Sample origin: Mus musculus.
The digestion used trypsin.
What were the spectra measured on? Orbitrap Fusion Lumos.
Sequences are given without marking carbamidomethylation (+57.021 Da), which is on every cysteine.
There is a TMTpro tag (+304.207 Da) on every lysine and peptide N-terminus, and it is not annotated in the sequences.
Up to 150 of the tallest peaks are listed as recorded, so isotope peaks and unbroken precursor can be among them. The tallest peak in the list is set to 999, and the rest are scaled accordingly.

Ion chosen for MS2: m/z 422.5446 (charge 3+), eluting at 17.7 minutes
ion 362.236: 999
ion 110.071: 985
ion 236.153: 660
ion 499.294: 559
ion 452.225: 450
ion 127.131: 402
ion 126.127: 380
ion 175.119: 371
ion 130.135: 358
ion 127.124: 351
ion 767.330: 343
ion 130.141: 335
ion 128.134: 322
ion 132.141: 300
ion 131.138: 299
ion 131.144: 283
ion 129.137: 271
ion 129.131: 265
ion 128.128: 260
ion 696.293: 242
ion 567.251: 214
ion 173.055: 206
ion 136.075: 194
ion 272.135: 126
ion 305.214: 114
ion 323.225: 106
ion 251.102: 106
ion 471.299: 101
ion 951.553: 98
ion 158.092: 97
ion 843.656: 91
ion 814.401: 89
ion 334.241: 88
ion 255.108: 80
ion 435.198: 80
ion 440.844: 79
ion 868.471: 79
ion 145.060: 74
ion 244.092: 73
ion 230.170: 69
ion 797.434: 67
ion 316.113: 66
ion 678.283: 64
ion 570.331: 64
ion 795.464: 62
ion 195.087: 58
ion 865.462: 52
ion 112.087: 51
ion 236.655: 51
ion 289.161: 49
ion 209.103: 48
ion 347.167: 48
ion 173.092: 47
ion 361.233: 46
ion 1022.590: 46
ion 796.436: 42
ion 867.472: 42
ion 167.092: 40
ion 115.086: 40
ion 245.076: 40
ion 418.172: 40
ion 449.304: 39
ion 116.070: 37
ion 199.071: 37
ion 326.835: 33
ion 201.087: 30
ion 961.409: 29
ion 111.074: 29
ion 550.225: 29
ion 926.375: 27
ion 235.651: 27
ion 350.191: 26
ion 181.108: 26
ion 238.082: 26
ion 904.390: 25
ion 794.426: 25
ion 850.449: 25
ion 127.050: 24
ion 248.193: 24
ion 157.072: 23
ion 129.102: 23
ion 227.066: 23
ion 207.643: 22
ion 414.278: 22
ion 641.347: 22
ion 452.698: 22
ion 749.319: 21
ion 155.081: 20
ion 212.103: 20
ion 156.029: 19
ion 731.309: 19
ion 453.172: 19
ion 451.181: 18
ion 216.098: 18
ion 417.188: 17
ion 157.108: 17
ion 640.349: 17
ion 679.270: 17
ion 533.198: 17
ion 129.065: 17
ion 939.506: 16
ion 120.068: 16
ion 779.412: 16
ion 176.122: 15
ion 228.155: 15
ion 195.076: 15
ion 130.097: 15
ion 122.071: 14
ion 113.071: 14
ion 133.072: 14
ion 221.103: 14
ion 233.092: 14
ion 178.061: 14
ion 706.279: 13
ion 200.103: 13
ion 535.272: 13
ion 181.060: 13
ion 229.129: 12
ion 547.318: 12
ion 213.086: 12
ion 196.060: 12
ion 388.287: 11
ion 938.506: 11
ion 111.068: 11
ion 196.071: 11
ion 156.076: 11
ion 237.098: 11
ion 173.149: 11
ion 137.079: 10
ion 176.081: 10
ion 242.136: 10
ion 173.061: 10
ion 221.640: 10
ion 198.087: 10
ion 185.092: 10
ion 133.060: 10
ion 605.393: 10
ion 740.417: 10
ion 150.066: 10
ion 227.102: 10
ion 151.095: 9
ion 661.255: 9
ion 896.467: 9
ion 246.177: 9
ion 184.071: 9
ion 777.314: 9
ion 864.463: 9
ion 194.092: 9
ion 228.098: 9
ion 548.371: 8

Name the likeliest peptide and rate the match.
1. GHAEDYNR, 0.99

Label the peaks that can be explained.
175.119,y(1)+
289.161,y(2)+
452.225,y(3)+
567.251,y(4)+
696.293,y(5)+
767.330,y(6)+
904.390,y(7)+
452.698,y(7)++
362.236,b(1)+
499.294,b(2)+
570.331,b(3)+
350.191,b(4)++
814.401,b(5)+
157.108,y(1)-H2O+
158.092,y(1)-NH3+
272.135,y(2)-NH3+
435.198,y(3)-NH3+
550.225,y(4)-NH3+
678.283,y(5)-H2O+
679.270,y(5)-NH3+
749.319,y(6)-H2O+
334.241,a(1)+
471.299,a(2)+
173.092,int. AE-CO
181.108,int. HA-CO
201.087,int. AE
209.103,int. HA
227.066,int. ED-H2O
245.076,int. ED
316.113,int. AED
453.172,int. HAED
110.071,imm. H
112.087,imm. R-NH3
136.075,imm. Y
305.214,tag ion
126.127,tag reporter
127.124,tag reporter
127.131,tag reporter
128.128,tag reporter
128.134,tag reporter
129.131,tag reporter
129.137,tag reporter
130.135,tag reporter
130.141,tag reporter
131.138,tag reporter
131.144,tag reporter
132.141,tag reporter
111.074,imm. H isotope
137.079,imm. Y isotope
176.122,y(1)+ isotope

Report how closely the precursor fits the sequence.
Since the calculated m/z is 422.5446, the error works out to -0.1 ppm.